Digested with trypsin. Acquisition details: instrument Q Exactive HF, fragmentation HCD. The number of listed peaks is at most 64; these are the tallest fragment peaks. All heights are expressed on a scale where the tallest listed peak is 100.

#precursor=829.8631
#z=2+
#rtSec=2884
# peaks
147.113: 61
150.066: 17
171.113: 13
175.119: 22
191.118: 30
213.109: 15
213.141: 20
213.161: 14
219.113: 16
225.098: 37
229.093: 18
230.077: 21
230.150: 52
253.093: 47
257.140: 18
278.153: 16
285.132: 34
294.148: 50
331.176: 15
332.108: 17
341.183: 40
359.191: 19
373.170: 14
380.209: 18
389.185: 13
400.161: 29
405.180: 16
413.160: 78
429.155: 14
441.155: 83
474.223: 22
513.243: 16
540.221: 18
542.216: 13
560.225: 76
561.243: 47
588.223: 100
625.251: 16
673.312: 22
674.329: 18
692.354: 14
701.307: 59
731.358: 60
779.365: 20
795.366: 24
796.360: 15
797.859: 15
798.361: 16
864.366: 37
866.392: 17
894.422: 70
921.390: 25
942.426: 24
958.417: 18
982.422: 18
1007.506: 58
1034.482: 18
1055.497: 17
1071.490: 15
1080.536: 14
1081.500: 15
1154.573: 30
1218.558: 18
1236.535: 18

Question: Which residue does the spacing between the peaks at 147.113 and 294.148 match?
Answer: The spacing of 147.035 matches methionine (M) with oxidation, whose residue mass is 147.035.

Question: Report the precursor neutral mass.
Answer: Result 1657.712 Da; calc: (m/z − 1.00728) × 2.

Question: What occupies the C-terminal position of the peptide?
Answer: Lysine, symbol K.

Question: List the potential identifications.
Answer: GMDHFLYGLSDEM[Oxidation]K (0.99)

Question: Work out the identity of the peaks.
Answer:
147.11,y1
294.15,y2
625.25,y5
958.42,y8
441.16,b4
588.22,b5
701.31,b6
864.37,b7
921.39,b8
1034.48,b9
1236.54,b11
230.15,y2-CH4SO
359.19,y3-CH4SO
405.18,y3-H2O
731.36,y7-CH4SO
894.42,y8-CH4SO
1007.51,y9-CH4SO
1154.57,y10-CH4SO
413.16,a4
560.23,a5
673.31,a6
797.86,precursor-CH4SO^2
332.11,SDE internal
373.17,GLSD internal
400.16,DHF internal
513.24,DHFL internal
798.36,precursor-CH4SO^2 M+1

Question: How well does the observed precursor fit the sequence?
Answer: Compared with the calculated m/z (829.8631), the error amounts to 0.0 ppm.

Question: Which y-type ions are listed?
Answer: y1, y2, y5 and y8.

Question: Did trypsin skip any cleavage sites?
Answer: Missed sites: 0.

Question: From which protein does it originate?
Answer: Presequence protease, mitochondrial (PITRM1, Q5JRX3), residues 973 to 986.